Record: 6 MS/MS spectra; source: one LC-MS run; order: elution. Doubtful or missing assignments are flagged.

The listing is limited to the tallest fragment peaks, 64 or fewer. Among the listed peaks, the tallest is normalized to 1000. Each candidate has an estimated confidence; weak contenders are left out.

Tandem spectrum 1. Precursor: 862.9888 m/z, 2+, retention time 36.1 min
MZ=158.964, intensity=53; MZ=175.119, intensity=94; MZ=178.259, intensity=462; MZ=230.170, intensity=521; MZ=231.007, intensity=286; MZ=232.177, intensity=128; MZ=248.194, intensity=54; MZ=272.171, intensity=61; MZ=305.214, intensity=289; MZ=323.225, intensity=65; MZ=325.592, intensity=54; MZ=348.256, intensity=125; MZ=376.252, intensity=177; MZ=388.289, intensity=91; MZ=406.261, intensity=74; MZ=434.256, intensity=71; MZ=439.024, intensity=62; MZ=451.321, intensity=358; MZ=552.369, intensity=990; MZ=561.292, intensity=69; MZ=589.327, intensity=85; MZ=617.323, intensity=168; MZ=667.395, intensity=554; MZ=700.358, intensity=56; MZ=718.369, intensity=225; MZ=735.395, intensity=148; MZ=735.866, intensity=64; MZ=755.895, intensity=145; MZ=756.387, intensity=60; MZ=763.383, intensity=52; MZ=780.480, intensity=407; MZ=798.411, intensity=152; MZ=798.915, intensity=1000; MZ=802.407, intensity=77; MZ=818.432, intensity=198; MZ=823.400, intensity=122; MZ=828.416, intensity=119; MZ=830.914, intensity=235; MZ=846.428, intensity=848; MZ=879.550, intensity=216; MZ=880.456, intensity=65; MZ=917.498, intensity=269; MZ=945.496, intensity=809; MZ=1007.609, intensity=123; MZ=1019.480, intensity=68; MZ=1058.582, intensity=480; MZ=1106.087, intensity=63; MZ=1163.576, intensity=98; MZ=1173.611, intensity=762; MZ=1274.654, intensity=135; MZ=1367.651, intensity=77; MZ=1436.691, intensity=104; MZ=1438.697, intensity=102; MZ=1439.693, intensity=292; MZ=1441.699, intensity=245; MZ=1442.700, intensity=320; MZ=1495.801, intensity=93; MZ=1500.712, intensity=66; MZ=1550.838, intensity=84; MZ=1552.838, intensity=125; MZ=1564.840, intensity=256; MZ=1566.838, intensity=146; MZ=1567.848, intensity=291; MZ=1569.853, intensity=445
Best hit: [+304.2071]-AD[-18.0106]GSTQVIDTK[+304.2071], probability 0.55 / [+304.2071]-ADGS[-18.0106]TQVIDTK[+304.2071], probability 0.25 / [+304.2071]-ADGST[-18.0106]QVIDTK[+304.2071], probability 0.10
Ions assigned (top candidate): y2 = 552.369, b6 = 846.428, b7 = 945.496, b9 = 1173.611, y3 = 667.395, b8 = 1058.582, y4 = 780.480, y1 = 451.321, cleaved tag = 305.214, a7 = 917.498, b5 = 718.369, y5 = 879.550, a6 = 818.432, b1 = 376.252, b4 = 617.323, b10 = 1274.654, a1 = 348.256, y6 = 1007.609, b6-H2O = 828.416, a4 = 589.327, b5-H2O = 700.358

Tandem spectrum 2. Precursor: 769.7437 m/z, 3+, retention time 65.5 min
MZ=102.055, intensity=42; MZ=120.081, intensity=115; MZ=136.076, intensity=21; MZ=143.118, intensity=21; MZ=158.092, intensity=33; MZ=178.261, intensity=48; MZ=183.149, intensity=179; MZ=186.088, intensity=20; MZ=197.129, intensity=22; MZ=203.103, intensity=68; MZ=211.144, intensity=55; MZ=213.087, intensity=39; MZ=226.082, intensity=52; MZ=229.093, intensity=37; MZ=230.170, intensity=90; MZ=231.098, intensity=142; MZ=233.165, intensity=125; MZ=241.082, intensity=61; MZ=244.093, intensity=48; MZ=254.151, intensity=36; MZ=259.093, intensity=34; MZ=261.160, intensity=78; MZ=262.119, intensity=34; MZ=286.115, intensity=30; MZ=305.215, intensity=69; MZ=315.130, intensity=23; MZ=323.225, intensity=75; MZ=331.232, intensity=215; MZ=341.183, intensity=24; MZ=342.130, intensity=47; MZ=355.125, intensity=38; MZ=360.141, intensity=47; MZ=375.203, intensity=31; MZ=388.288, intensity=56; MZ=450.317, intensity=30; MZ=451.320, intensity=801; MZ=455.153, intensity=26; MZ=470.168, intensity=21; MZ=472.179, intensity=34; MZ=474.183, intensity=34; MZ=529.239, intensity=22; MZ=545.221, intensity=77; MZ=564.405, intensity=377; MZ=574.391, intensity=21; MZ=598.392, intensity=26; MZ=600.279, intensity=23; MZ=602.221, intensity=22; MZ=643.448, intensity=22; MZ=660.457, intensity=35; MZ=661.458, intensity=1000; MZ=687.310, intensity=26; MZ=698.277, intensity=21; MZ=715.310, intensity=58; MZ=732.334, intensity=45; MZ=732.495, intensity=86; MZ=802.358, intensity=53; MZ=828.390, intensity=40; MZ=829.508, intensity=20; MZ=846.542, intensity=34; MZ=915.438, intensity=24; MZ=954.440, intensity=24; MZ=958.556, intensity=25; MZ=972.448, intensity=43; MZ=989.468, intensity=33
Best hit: IFNNGADLSGITEENAPLK[+304.2071], probability 0.99
Calculated mass: 2306.2079 Da; Intensity explained: 83%
Ions assigned: y3 = 661.458, y1 = 451.320, y2 = 564.405, y3²⁺ = 331.232, internal PL-CO = 183.149, internal TE = 231.098, a2 = 233.165, imm. F = 120.081, y4 = 732.495, b2 = 261.160, cleaved tag = 305.215, internal TE-CO = 203.103, internal EE-H2O = 241.082, b7-NH3 = 715.310, internal PL = 211.144, internal EN-H2O = 226.082, internal EN = 244.093, internal TEE = 360.141, internal TEE-H2O = 342.130, b7 = 732.334, b10-NH3 = 972.448, imm. E = 102.055, b8-NH3 = 828.390, internal TE-H2O = 213.087, internal NN = 229.093, internal FN = 262.119, y5 = 846.542, internal TEEN = 474.183, internal EE = 259.093, b10 = 989.468, internal NA-CO = 158.092, b3 = 375.203, internal NNG = 286.115, y6-NH3 = 958.556, internal ENA = 315.130, b6-NH3 = 600.279, b5-NH3 = 529.239, y3-H2O = 643.448, y5-NH3 = 829.508, internal NA = 186.088

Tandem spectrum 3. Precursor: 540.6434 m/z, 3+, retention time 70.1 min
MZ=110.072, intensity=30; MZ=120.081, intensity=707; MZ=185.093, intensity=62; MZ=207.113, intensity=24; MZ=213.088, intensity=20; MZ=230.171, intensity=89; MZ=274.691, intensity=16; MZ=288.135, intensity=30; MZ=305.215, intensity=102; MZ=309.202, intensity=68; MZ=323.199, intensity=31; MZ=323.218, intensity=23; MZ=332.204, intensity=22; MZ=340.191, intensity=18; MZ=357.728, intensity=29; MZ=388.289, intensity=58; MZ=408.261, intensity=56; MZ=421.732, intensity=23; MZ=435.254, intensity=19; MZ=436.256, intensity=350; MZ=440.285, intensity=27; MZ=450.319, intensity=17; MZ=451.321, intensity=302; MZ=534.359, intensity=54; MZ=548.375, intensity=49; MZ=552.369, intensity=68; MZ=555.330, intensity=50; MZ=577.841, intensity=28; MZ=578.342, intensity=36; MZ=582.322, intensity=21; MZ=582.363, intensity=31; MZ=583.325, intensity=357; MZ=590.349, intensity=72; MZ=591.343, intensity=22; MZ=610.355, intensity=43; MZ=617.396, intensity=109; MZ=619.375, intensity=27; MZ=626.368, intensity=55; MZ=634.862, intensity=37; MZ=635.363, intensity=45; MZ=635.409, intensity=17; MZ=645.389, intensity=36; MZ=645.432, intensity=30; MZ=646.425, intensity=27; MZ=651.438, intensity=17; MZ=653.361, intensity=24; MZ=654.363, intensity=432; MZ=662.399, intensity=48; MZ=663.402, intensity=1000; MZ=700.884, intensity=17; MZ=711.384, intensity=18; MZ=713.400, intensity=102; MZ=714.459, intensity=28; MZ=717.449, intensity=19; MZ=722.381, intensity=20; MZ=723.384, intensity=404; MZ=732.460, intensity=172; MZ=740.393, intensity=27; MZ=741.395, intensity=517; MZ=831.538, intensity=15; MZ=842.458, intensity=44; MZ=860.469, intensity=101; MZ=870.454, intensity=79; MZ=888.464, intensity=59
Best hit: [+304.2071]-MFASFPT[-18.0106]TK[+304.2071], probability 0.80 / [+304.2071]-MFASFPTT[-18.0106]K[+304.2071], probability 0.10
Ions assigned (top candidate): imm. F = 120.081, b4 = 741.395, b3 = 654.363, b4-H2O = 723.384, b2 = 583.325, b1 = 436.256, y1 = 451.321, y4 = 732.460, y3-H2O = 617.396, cleaved tag = 305.215, a4 = 713.400, a5 = 860.469, b5-H2O = 870.454, y3-H2O²⁺ = 309.202, y2 = 552.369, internal T[-18.0106]T = 185.093, b5 = 888.464, a1 = 408.261, a3 = 626.368, y2-H2O = 534.359, a2 = 555.330, y4-H2O²⁺ = 357.728, y3 = 635.409

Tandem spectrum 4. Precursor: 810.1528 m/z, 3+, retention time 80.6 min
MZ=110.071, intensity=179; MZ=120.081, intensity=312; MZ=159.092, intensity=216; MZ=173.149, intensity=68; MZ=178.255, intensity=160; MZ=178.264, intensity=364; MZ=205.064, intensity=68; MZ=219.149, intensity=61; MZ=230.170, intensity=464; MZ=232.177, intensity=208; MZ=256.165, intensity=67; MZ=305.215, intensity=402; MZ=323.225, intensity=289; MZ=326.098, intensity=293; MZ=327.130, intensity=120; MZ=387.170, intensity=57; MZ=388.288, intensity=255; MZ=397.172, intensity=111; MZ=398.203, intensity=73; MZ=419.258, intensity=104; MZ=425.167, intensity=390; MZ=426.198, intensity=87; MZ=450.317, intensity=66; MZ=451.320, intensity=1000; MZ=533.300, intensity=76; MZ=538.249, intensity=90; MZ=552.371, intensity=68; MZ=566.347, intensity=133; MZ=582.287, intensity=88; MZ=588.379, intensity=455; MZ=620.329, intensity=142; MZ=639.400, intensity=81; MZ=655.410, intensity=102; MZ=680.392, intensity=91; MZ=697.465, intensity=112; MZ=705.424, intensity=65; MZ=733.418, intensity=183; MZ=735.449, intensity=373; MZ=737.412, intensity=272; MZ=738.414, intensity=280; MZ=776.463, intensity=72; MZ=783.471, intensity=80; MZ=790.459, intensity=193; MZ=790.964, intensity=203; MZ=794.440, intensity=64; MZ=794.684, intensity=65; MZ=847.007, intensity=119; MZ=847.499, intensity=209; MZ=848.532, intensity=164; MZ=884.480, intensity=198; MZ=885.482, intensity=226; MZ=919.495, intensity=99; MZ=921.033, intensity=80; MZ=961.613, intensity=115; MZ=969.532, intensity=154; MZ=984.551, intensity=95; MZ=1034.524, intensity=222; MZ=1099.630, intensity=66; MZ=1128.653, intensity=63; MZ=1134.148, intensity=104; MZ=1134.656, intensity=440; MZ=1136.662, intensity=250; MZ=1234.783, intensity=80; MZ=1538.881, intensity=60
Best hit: [+304.2071]-NNSLWDK[+304.2071]LIFHK[+304.2071] isolated at M+1, probability 0.99
Calculated mass: 2426.4256 Da; Intensity explained: 43%
Ions assigned: y1 = 451.320, y2 = 588.379, cleaved tag = 305.215, y3 = 735.449, imm. F = 120.081, b6 = 1034.524, imm. W = 159.092, internal LWDK[+304.2071] = 847.499, b8²⁺ 13C = 790.964, b8²⁺ = 790.459, b4 = 733.418, imm. H = 110.071, y4 = 848.532, b3 = 620.329, b9²⁺ = 847.007, y5 = 961.613, y6²⁺ = 697.465, b1 = 419.258, b5 = 919.495, b2 = 533.300, a4 = 705.424

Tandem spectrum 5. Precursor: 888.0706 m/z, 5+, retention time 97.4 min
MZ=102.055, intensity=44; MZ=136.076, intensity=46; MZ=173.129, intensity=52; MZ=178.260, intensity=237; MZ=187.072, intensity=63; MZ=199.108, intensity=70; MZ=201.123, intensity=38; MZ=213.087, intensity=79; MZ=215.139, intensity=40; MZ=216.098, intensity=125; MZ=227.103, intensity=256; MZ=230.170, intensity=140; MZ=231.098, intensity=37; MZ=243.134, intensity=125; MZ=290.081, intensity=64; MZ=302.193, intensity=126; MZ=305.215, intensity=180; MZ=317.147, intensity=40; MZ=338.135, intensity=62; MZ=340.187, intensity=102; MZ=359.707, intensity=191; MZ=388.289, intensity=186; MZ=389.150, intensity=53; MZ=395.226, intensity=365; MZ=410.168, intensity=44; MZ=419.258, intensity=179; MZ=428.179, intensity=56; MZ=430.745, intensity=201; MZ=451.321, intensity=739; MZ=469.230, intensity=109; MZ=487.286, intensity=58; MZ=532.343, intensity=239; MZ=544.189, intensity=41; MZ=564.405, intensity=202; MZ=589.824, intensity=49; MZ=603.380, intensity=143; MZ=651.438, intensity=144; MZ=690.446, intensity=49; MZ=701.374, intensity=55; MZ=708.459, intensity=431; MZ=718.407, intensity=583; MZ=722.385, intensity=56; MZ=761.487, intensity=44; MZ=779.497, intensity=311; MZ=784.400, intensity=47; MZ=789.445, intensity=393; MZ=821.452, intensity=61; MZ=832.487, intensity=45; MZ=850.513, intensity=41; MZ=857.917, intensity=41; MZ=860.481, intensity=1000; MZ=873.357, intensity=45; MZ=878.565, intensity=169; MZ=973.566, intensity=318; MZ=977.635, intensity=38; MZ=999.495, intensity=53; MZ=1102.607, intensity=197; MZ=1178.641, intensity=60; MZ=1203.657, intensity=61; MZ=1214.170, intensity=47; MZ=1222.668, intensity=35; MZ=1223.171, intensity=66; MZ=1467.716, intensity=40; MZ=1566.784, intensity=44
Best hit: [+304.2071]-NLADAAIETNTEDSLEPELENYK[+304.2071]C[+57.0215]EVVAGSLK[+304.2071] isolated at M+1, probability 0.90
Calculated mass: 4434.2934 Da; Intensity explained: 77%
Ions assigned: b6 = 860.481, y1 = 451.321, b4 = 718.407, y4 = 708.459, b5 = 789.445, b7 = 973.566, y5 = 779.497, internal EP = 227.103, b2 = 532.343, y2 = 564.405, b8 = 1102.607, cleaved tag = 305.215, b1 = 419.258, y6 = 878.565, y3 = 651.438, b3 = 603.380, internal TN = 216.098, internal IE = 243.134, internal LEPE = 469.230, internal LEP = 340.187, internal ET-H2O = 213.087, internal EP-CO = 199.108, y16²⁺ 13C = 1223.171, internal C[+57.0215]E = 290.081, internal AD = 187.072, internal K[+304.2071]C[+57.0215]EV = 821.452, b9 = 1203.657, internal K[+304.2071]C[+57.0215]E = 722.385, b4-NH3 = 701.374, internal C[+57.0215]EV = 389.150, internal SL-CO = 173.129, y4-H2O = 690.446, y16-NH3²⁺ = 1214.170, imm. Y = 136.076, a6 = 832.487, imm. E = 102.055, y5-H2O = 761.487, internal TNT = 317.147, internal IE-CO = 215.139, y7 = 977.635, internal SL = 201.123, internal ET = 231.098, y16²⁺ = 1222.668

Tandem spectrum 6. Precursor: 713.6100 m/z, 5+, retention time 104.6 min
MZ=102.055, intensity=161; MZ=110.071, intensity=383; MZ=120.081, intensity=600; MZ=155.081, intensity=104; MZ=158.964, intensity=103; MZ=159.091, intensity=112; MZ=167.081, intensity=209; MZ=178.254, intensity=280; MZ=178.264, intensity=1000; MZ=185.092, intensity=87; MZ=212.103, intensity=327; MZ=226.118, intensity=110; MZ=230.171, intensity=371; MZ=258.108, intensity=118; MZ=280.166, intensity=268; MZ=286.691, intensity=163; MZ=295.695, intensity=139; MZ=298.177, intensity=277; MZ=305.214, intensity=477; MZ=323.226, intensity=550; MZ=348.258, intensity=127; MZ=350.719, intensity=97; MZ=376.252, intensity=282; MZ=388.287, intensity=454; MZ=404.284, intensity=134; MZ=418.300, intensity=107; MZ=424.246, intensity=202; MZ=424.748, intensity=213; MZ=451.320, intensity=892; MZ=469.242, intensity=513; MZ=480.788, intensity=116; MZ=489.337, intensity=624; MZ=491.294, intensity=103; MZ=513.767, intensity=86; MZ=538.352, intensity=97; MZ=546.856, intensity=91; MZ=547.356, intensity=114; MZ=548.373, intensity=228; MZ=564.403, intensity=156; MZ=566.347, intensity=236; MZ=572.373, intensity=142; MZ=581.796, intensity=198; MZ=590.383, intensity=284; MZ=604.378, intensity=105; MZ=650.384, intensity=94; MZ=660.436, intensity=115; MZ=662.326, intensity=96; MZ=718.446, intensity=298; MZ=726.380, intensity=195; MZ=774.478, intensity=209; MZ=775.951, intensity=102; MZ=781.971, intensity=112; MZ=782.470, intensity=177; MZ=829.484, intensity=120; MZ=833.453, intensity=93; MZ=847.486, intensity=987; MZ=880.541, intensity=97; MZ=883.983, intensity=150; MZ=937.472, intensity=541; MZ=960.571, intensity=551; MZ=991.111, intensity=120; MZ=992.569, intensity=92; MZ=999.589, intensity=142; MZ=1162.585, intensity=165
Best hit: [+304.2071]-AITQELPSLLGSIGLGK[+304.2071]NPGAPNC[+57.0215]DK[+304.2071] isolated at M+1, probability 0.80 / [+304.2071]-AITQELPSLLGSIGLGK[+304.2071]N[+0.9840]PGAPNC[+57.0215]DK[+304.2071], probability 0.05
Ions assigned (top candidate): b5 = 847.486, y1 = 451.320, b2 = 489.337, b6 = 960.571, y5 = 937.472, y5²⁺ = 469.242, cleaved tag = 305.214, b4 = 718.446, b3 = 590.383, b1 = 376.252, internal LPS = 298.177, internal LPS-H2O = 280.166, y2 = 566.347, y8²⁺ = 581.796, y3 = 726.380, y8 = 1162.585, imm. E = 102.055, b3-H2O = 572.373, a1 = 348.258, internal GLGK[+304.2071] = 660.436, internal PGA = 226.118, internal GK[+304.2071]N = 604.378

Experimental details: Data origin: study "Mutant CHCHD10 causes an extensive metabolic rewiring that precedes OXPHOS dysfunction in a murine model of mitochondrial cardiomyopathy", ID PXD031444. organism=Mus musculus. Sample conditions: material: heart. Digestion enzyme: trypsin. Spectra from Orbitrap Fusion Lumos, fragmentation method HCD.